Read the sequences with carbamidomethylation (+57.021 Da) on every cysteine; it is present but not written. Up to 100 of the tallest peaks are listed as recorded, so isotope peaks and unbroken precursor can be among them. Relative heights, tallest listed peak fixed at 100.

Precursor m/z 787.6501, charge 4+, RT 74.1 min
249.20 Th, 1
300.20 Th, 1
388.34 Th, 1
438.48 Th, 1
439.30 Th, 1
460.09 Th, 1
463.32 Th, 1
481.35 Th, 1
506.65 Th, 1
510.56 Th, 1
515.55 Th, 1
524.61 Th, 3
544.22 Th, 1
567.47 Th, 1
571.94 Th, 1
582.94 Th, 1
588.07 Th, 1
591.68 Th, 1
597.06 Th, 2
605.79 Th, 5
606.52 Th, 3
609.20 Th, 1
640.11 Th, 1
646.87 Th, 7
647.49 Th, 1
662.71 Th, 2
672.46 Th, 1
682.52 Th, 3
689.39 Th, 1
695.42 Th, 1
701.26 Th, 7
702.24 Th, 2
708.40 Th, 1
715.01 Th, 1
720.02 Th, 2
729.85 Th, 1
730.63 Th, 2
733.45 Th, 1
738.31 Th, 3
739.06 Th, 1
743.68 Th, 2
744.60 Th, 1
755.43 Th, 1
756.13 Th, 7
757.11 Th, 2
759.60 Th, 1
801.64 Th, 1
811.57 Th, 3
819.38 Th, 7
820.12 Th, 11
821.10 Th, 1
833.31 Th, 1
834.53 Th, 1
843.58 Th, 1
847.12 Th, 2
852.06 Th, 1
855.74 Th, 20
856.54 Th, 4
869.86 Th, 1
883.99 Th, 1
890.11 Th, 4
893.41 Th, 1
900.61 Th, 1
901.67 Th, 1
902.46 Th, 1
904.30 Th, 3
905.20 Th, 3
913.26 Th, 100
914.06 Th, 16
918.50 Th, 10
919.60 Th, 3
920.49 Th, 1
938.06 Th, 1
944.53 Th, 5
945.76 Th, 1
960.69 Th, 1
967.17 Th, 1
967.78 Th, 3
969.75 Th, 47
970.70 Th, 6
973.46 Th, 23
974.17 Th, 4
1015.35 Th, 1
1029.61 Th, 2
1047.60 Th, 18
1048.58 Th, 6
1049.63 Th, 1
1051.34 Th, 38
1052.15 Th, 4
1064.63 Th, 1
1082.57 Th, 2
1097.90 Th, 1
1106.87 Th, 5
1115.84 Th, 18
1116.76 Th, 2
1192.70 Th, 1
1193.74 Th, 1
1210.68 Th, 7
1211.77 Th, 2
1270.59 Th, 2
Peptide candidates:
1. DDSYKPIVEYIDAQFEAYLQEELKIK, probability 0.99
Elemental formula: C145H219N31O47
Explained intensity: 70%
Bond coverage: 9 of 25
Protein match: Septin-11 (Septin11, B3GNI6)
Position in protein: 111-136
Organism: Rattus norvegicus
Order taken from the database: S3-Y4, K5-V8, Q14-F15, E16-K26
Labelled peaks: 524.61 b9++, 605.79 b10++, 646.87 y16+++, 682.52 y11++, 701.26 y17+++, 820.12 y13++, 855.74 y14++, 890.11 y22+++, 913.26 y15++, 918.50 b8, 919.60 b8 iso1, 969.75 y16++, 973.46 y24+++, 1029.61 b9-H2O, 1047.60 b9, 1048.58 b9 iso1, 1051.34 y17++, 1115.84 y18++, 1210.68 b10, 1211.77 b10 iso1

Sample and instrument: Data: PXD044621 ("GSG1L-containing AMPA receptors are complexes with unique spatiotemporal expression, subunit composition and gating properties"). Material from Rattus norvegicus was analysed. The sample: material: brain membranes; extract: affinity purified protein complexes, in-gel tryptic digest. Proteins were subjected to digestion with trypsin. Instrument of acquisition: LTQ Orbitrap Elite. Fragments were measured at unit resolution, so match them within 0.5 m/z.